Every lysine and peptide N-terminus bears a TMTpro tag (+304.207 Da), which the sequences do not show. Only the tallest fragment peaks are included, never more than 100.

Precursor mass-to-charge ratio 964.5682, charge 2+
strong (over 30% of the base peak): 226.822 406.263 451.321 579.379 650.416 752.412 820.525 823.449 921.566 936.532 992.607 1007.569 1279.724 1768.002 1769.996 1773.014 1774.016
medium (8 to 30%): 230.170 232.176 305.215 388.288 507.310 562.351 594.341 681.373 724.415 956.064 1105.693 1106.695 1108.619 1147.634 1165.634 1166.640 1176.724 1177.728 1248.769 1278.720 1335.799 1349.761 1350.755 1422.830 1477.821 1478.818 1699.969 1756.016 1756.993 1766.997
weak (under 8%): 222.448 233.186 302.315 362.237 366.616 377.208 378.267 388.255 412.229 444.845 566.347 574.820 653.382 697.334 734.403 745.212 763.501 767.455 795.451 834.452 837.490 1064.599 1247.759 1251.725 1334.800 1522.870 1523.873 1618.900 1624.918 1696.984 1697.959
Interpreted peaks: 451.321: y1 +K | 579.379: y2 +Q | 650.416: y3 +A | 763.501: y4 +L | 820.525: y5 +G | 921.566: y6 +T | 992.607: y7 +A | 1105.693: y8 +I | 1176.724: y9 +A | 1247.759: y10 +A | 1334.800: y11 +S | 1522.870: y13 +TS | 406.263: b1 +T | 507.310: b2 +T | 594.341: b3 +S | 681.373: b4 +S | 752.412: b5 +A | 823.449: b6 +A | 936.532: b7 +I | 1007.569: b8 +A | 1108.619: b9 +T | 1165.634: b10 +G | 1278.720: b11 +L | 1349.761: b12 +A | 1477.821: b13 +Q | 562.351: y2-NH3 | 734.403: b5-H2O | 1147.634: b10-H2O | 378.267: a1 | 566.347: a3 | 653.382: a4 | 724.415: a5 | 795.451: a6 | 956.064: parent-NH3++ | 305.215: whole tag | 1106.695: y8 M+1 | 1166.640: b10 M+1 | 1279.724: b11 M+1 | 1335.799: y11 M+1 | 1478.818: b13 M+1 | 1523.873: y13 M+1
Top hit: TTSSAAIATGLAQK
Reliability: 99%
Modified residues: only the fixed ones
Chemical formula: C71[13C]14H148N18[15N]4O27
Calculated monoisotopic mass: 1927.1235 Da
Matched intensity: 64%
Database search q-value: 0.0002
Neutral mass: 1927.122 Da

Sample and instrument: Digest: trypsin. The instrument in this experiment was Orbitrap Fusion Lumos.